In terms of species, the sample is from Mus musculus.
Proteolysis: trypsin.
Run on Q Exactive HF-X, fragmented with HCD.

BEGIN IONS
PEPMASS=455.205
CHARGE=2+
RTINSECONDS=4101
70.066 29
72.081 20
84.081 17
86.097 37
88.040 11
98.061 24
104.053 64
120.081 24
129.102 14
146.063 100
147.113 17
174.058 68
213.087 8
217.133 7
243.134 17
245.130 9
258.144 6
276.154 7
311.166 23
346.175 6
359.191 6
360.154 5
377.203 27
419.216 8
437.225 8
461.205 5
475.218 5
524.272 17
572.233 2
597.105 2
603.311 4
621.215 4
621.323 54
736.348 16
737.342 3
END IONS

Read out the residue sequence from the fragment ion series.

Since the precursor at m/z 455.205 has charge 2+, its neutral mass is 908.395 Da.

The y ladder begins at 19.018 (water plus a proton) and is read from the C-terminus:
y1 147.113: +128.095 = K
y2 276.154: +129.041 = E
y3 377.203: +101.049 = T
y4 524.272: +147.069 = F
y5 621.323: +97.051 = P
y6 736.348: +115.025 = D
Between the last y ion and the whole peptide (MH+): 173.05 = M with the terminal +42.01

The sequence assigned to this spectrum is [+42.0106]-MDPFTEK, and its computed mass is 908.395 Da.

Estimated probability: 0.99
Fragment assignments:
a1	146.063
b1	174.058
immonium M	104.053
y5	621.323
immonium P	70.066
y3	377.203
immonium F	120.081
y5++	311.166
y1	147.113
immonium K-NH3	84.081
y4	524.272
y6	736.348
y1-H2O	129.102
immonium D	88.040
int(PF)	245.130
int(DP)	213.087
int(PF-CO)	217.133
y2	276.154
y2-H2O	258.144
y3-H2O	359.191
int(PFT)	346.175
int(PFTE)	475.218
int(DPF)	360.154
int(DPFT)	461.205
y5-H2O	603.311